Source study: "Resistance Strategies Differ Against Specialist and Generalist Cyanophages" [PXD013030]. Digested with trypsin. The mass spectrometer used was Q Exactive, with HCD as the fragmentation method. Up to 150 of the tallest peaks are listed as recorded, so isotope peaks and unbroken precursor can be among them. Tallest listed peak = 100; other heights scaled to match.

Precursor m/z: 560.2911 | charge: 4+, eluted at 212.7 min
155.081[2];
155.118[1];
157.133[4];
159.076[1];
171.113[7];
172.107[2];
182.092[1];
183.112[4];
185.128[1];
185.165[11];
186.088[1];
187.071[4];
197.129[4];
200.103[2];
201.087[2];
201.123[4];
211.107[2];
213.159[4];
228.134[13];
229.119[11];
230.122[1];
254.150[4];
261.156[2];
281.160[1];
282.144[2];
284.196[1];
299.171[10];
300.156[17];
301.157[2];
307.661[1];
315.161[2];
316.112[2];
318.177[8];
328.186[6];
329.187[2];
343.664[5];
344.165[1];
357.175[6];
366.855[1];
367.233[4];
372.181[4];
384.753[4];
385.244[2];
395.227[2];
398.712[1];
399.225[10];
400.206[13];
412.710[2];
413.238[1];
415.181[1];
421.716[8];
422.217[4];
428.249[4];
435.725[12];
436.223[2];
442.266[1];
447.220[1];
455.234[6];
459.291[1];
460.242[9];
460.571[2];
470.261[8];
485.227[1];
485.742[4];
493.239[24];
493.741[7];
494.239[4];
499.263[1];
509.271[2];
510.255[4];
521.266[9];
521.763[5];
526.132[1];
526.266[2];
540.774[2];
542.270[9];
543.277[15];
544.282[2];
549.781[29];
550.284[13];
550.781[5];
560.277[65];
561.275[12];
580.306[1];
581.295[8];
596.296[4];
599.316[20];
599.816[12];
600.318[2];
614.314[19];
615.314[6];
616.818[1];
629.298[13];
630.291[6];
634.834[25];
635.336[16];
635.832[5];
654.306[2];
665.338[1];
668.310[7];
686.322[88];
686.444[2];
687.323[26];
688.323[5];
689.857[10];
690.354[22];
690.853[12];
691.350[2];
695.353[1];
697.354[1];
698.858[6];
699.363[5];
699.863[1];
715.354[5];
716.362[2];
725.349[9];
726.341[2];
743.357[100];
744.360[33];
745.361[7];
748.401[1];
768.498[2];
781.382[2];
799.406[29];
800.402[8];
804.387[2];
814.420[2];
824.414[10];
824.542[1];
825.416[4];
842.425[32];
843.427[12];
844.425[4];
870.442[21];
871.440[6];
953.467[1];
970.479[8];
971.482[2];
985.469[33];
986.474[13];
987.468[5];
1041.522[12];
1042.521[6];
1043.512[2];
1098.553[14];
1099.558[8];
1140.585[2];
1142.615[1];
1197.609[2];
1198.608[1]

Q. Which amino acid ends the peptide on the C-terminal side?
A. K, that is, lysine.

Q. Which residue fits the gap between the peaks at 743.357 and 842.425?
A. The gap equals 99.068 and corresponds to valine (V), which has a residue mass of 99.068.

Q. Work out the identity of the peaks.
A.
ion	m/z
y3 +GGK	261.16
y4 +G	318.18
y5 +H	455.23
y6 +S	542.27
y7 +S	629.30
y8 +G	686.32
y8²⁺	343.66
y9 +I	799.41
y9²⁺	400.21
y10 +A	870.44
y10²⁺	435.73
y11 +D	985.47
y11²⁺	493.24
y12 +I	1098.55
y12²⁺	549.78
y12³⁺	366.86
y13 +V	1197.61
y13²⁺	599.32
y14²⁺ +A	634.83
y15²⁺ +Q	698.86
y16²⁺ +V	748.40
y16³⁺	499.26
b4	428.25
b5 +D	543.28
b6 +A	614.31
b6²⁺	307.66
b7 +E	743.36
b7²⁺	372.18
b8 +V	842.43
b8²⁺	421.72
b9 +Q	970.48
b9²⁺	485.74
b10 +A	1041.52
b10²⁺	521.27
b11 +V	1140.59
y8-H2O	668.31
y12-H2O²⁺	540.77
y15-H2O²⁺	689.86
y15-NH3²⁺	690.35
b2-NH3	183.11
b6-H2O	596.30
b7-H2O	725.35
b8-H2O	824.41
b8-H2O²⁺	412.71
b9-NH3	953.47
internal AI-CO	157.13
internal AD-CO	159.08
internal AV	171.11
internal QA-CO	172.11
internal AI	185.13
internal VI-CO	185.17
internal AD	187.07
internal QA	200.10
internal AE	201.09
internal DI-CO	201.12
internal VI	213.16
internal VQ	228.13
internal DI	229.12
internal AVI	284.20
internal VQA	299.17
internal ADI	300.16
internal DAE	316.11
internal VID	328.19
internal EVQ	357.18
internal AVID	399.23
internal IDAI	413.24
internal ADID	415.18
internal DI+i	230.12
internal ADI+i	301.16
internal VID+i	329.19
y8²⁺+i	344.17
b8²⁺+i	422.22
y10²⁺+i	436.22
y11²⁺+i	493.74
y11²⁺+2i	494.24
b10²⁺+i	521.76
b5+i	544.28
y12²⁺+i	550.28
y12²⁺+2i	550.78
y13²⁺+i	599.82
y13²⁺+2i	600.32
b6+i	615.31
y14²⁺+i	635.34
y8+i	687.32
y8+2i	688.32
y15-NH3²⁺+i	690.85
y15-NH3²⁺+2i	691.35
y15²⁺+i	699.36
y15²⁺+2i	699.86
b7+i	744.36
b7+2i	745.36
b8-H2O+i	825.42
b8+i	843.43
b8+2i	844.43
y10+i	871.44
b9+i	971.48
y11+i	986.47
b10+i	1042.52
y12+i	1099.56
y13+i	1198.61

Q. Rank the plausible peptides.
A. KADIDAEVQAVIDAIGSSHGGGK [99%]

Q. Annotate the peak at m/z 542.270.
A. That's y6 at m/z 542.270, in other words the last 6 residues (SHGGGK), charge 1+.

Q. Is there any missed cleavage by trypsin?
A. 1, on the C-terminal side of K1.

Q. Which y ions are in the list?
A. y3, y4, y5, y6, y7, y8, y9, y10, y11, y12, y13, y14, y15 and y16.

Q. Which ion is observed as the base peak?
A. Ion b7 is the peak at m/z 743.357: the first 7 residues (KADIDAE), charge 1+.